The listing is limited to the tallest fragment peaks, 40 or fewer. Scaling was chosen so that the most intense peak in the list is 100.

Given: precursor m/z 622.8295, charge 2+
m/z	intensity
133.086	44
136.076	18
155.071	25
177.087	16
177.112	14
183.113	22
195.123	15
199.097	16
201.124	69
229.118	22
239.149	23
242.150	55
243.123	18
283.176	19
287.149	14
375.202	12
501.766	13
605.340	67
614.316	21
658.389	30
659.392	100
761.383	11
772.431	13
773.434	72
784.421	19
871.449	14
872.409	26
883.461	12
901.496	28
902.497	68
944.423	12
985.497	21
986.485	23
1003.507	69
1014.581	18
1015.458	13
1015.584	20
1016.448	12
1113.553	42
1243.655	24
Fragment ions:
1003.507 → y9
242.150 → b2 +LQ
614.316 → b5 +DKE
784.421 → b7 +GL
871.449 → b8 +S
985.497 → b9 +N
1113.553 → b10 +Q
986.485 → y9-NH3
Candidates:
1) LQDKEGLSNQL [99%]
Modifications: none; Formula: C52H89N15O20; Backbone bonds with an ion: 6 of 10; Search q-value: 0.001; Organism: Homo sapiens; Observed mass: 1243.644 Da; Order not fixed by the main ion series: L1-Q2, D3-E5, G6-L7

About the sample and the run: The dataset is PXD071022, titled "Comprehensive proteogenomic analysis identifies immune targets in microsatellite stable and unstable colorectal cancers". The sample analysed here came from Homo sapiens. Sample conditions: material: primary tumor tissue (colon); clinical group: colorectal adenocarcinoma; extract: HLA class I peptides (W6/32 immunoprecipitation). No protease digestion was performed before the peptides were measured. Data acquired on Orbitrap Ascend.